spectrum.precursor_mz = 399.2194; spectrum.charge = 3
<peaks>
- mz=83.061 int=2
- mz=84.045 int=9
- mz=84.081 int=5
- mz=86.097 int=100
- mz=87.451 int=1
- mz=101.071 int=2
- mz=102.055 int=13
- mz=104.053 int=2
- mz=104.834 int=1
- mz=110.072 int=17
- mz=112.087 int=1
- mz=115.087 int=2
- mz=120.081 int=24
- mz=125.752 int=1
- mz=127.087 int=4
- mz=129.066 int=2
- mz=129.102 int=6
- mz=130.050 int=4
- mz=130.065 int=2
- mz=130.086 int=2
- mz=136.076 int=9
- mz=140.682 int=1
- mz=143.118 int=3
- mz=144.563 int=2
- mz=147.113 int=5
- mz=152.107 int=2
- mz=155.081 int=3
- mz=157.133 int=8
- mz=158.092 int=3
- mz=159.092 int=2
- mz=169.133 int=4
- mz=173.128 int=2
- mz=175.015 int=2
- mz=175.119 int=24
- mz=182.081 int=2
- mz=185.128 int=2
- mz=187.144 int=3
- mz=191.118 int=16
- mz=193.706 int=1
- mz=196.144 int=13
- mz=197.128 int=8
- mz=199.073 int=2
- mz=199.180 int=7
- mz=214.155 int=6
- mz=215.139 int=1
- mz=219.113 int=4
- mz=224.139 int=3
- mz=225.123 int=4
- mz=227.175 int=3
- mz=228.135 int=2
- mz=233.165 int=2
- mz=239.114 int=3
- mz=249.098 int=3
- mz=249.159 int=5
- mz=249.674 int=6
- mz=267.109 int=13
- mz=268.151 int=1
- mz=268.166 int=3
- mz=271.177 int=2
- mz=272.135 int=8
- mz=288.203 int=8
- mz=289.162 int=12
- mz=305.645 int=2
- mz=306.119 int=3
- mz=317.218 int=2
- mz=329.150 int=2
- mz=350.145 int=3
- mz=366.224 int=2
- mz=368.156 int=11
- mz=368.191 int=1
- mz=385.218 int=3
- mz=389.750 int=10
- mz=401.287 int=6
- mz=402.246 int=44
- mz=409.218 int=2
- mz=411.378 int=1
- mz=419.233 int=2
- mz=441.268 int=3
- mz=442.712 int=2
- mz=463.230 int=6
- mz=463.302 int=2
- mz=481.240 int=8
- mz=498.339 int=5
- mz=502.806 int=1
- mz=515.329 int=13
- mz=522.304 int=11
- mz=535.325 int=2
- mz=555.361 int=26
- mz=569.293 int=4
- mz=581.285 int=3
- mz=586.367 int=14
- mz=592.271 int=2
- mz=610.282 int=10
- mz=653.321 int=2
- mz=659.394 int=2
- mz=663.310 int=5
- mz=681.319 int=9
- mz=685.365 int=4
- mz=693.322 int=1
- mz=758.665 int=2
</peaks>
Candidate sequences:
* HETLEAIINR: 99%
Mods: none
Elemental formula: C51H86N16O17
Intensity explained: 58%
Bonds covered: 8 of 9
Source protein: 5'-AMP-activated protein kinase subunit gamma-1 (prkag1, A0A8C4DZR1)
Location: 294-303
Taxon: Dicentrarchus labrax
Precursor neutral mass: 1194.636 Da
Order taken from the database: H1-E2
Peak labels: immonium L/I = 86.097; y3 = 402.246; y1 = 175.119; immonium H = 110.072; y5 = 586.367; b2 = 267.109; y4 = 515.329; immonium E = 102.055; y2 = 289.162; b3 = 368.156; b5 = 610.282; b6 = 681.319; immonium E-H2O = 84.045; b4 = 481.240; int(TL-H2O) = 197.128; y2-NH3 = 272.135; int(AI-CO) = 157.133; int(II-CO) = 199.180; b4-H2O = 463.230; b6-H2O = 663.310; int(TL-CO) = 187.144; a2 = 239.114; y1-NH3 = 158.092; b3-H2O = 350.145; y3-NH3 = 385.218; int(II) = 227.175; b2-H2O = 249.098; a6 = 653.321; b5-H2O = 592.271; b5²⁺ = 305.645; int(IN) = 228.135; int(AI) = 185.128; immonium R-NH3 = 112.087; int(TL) = 215.139

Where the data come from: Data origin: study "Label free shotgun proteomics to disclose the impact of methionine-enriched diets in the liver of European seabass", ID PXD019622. Taxon: Dicentrarchus labrax. Experimental condition: material: liver; time: 85 days of feeding. Enzyme used for proteolysis: trypsin. Source instrument: Q Exactive.